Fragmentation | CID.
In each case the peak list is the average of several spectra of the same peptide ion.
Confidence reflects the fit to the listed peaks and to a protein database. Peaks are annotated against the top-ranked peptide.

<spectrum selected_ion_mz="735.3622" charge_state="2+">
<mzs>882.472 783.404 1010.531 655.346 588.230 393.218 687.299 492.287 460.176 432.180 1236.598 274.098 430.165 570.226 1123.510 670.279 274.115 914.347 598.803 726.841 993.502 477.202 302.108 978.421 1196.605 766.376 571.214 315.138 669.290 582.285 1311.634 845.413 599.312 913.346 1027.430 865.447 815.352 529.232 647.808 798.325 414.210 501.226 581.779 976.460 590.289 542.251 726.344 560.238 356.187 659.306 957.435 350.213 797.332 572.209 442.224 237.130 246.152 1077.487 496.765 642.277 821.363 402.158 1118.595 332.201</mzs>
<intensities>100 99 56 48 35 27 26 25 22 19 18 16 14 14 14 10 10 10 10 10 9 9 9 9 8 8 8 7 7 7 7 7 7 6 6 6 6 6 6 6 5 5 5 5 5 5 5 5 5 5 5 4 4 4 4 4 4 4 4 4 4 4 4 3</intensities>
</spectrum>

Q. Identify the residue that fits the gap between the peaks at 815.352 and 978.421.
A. The spacing of 163.069 matches tyrosine (Y), whose residue mass is 163.063.

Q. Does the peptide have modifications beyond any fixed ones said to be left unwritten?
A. None to report.

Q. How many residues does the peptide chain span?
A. 12 amino acid residues.

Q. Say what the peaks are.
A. y(7) 882.472; y(6) 783.404; y(8) 1010.531; y(5) 655.346; b(5) 588.230; y(3) 393.218; b(6) 687.299; y(4) 492.287; b(4) 460.176; a(4) 432.180; b(3) 274.098; int. DWQ 430.165; b(5)-H2O 570.226; b(6)-NH3 670.279; int. DW-CO 274.115; y(9)(2+) 598.803; prec-NH3(2+) 726.841; y(8)-NH3 993.502; int. DW 302.108; b(8) 978.421; y(9) 1196.605; y(6)-NH3 766.376; b(5)-NH3 571.214; int. WQ 315.138; b(6)-H2O 669.290; y(10) 1311.634; y(9)(2+)+i 599.312; y(7)-NH3 865.447; b(7) 815.352; int. DWQV 529.232; y(10)-NH3(2+) 647.808; b(7)-NH3 798.325; int. WQV 414.210; y(9)-NH3(2+) 590.289; prec-H2O(2+) 726.344; a(5) 560.238; int. QVQ 356.187; a(6) 659.306; b(7)-H2O 797.332; b(5)-NH3+i 572.209; y(2) 246.152; b(9) 1077.487

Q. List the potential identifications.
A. SADWQVQYVFAR (0.99)